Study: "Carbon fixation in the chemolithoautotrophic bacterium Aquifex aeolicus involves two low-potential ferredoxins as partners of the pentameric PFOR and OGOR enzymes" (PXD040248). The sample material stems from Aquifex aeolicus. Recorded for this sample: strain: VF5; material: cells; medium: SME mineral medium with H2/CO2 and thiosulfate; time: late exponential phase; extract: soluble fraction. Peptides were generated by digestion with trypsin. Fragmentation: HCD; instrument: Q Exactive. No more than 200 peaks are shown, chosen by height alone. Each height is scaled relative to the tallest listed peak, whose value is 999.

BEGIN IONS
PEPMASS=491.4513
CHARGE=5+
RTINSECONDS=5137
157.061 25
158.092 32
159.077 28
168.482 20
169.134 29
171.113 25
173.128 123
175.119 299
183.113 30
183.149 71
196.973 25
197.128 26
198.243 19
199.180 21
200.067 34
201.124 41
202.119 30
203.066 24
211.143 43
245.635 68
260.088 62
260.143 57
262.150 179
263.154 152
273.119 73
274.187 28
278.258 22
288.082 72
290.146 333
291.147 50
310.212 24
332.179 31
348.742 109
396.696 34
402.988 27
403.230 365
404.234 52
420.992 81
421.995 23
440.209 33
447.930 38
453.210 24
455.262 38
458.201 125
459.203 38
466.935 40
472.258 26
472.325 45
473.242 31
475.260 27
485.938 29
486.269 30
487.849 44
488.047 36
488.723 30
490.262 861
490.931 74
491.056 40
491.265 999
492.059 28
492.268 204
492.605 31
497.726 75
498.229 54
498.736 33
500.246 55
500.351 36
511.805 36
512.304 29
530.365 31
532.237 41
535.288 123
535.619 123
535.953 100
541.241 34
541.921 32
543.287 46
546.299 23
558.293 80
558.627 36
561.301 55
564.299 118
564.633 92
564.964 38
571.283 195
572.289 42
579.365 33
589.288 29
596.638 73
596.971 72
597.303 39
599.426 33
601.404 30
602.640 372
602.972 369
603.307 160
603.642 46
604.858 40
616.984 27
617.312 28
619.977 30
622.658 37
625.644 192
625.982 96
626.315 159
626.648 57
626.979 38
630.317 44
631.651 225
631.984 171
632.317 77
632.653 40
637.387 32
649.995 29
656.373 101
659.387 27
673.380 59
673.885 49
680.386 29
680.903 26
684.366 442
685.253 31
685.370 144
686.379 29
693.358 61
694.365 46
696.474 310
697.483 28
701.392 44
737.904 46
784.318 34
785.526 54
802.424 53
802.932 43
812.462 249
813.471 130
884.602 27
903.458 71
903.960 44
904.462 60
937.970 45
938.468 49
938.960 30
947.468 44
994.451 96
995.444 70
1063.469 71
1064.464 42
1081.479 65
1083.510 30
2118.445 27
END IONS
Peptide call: GREDLIKPLVSHEESDSASLDR
Match confidence: near certain
Calculated monoisotopic mass: 2452.2194 Da
Share of listed intensity explained: 49%
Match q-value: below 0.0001
Species: Aquifex aeolicus
Neutral mass: 2452.220 Da
Order taken from the database: G1-D4, V10-S11
Identified fragments:
684.366,b6+
602.640,b16+++
602.972,b16+++ isotope
403.230,y3+
290.146,y2+
175.119,y1+
812.462,b7+
631.651,b17+++
571.283,b5+
631.984,b17+++ isotope
603.307,b16+++ 2nd isotope
685.370,b6+ isotope
813.471,b7+ isotope
458.201,b4+
173.128,SL-CO internal
535.619,b14+++ isotope
535.288,b14+++
564.299,b15+++
656.373,a6+
535.953,b14+++ 2nd isotope
564.633,b15+++ isotope
632.317,b17+++ 2nd isotope
273.119,y2-NH3+
183.149,PL-CO internal
903.458,b16++
245.635,y4++
904.462,b16++ 2nd isotope
673.380,b12++
561.301,y5+
802.424,b14++
404.234,y3+ isotope
291.147,y2+ isotope
673.885,b12++ isotope
938.468,b17-H2O++ isotope
603.642,b16+++ 3rd isotope
543.287,y5-H2O+
737.904,b13++
937.970,b17-H2O++
487.849,p-H2O^5
630.317,y6-H2O+
903.960,b16++ isotope
211.143,PL internal
802.932,b14++ isotope
572.289,b5+ isotope
201.124,SL internal
604.858,b11++
632.653,b17+++ 3rd isotope
459.203,b4+ isotope
564.964,b15+++ 2nd isotope
455.262,b8++
488.047,p-NH3^5
511.805,b9++
158.092,y1-NH3+
202.119,y3++
183.113,SL-H2O internal
512.304,b9++ isotope
686.379,b6+ 2nd isotope
159.077,SA internal
472.258,y4-H2O+
453.210,VSHE internal
310.212,PLV internal
203.066,SD internal